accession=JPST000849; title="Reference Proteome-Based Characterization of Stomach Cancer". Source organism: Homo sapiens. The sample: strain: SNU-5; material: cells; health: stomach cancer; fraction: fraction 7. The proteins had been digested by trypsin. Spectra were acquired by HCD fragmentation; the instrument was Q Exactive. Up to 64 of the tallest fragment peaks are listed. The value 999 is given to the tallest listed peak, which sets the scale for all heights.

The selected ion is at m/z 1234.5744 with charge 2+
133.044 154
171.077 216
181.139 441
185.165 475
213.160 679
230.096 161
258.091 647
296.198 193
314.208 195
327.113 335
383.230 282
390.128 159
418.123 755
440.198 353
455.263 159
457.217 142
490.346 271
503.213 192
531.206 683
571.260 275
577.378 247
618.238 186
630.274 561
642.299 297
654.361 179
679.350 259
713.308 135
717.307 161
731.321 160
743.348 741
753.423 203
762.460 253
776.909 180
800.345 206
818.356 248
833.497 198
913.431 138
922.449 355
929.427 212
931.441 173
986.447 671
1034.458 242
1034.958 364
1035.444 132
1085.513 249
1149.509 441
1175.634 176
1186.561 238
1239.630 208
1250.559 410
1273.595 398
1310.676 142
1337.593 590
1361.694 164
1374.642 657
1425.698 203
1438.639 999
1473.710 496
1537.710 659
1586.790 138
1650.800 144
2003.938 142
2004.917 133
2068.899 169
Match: LVTSPC(+57.02)C(+57.02)IVTSTYGWTANM(+15.99)ER(+6.02)
Chance of being right: 0.99
Chemical formula: C98[13C]6H164N28O35S3
Precursor error: +2.6 ppm
Explained intensity: 76%
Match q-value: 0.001
Protein: Heat shock protein HSP 90-alpha (HSP90AA1, P07900)
Location: 592-612
Species: Homo sapiens
Neutral mass: 2467.134 Da
Labelled peaks:
mz,ion
1438.64,y12
418.12,internal PC(+57.02)C(+57.02)
743.35,y6
531.21,internal PC(+57.02)C(+57.02)I
213.16,b2
986.45,y8
1537.71,y13
1374.64,y12-CH4SO
258.09,internal PC(+57.02)
1337.59,y11
630.27,internal PC(+57.02)C(+57.02)IV
1473.71,y13-CH4SO
185.17,a2
181.14,y1
1149.51,y9
1250.56,y10
1273.60,y11-CH4SO
1034.96,y17^2+ iso1
922.45,y8-CH4SO
642.30,y5
383.23,b4-H2O
571.26,y4
679.35,y6-CH4SO
1085.51,y9-CH4SO
818.36,b7
1034.46,y17^2+
1186.56,y10-CH4SO
929.43,y7
800.35,b7-H2O
314.21,b3
296.20,b3-H2O
931.44,b8
230.10,internal PC(+57.02)-CO
731.32,internal PC(+57.02)C(+57.02)IVT
133.04,imm(C(cam))
1650.80,y14
457.22,y3
1586.79,y14-CH4SO
913.43,b8-H2O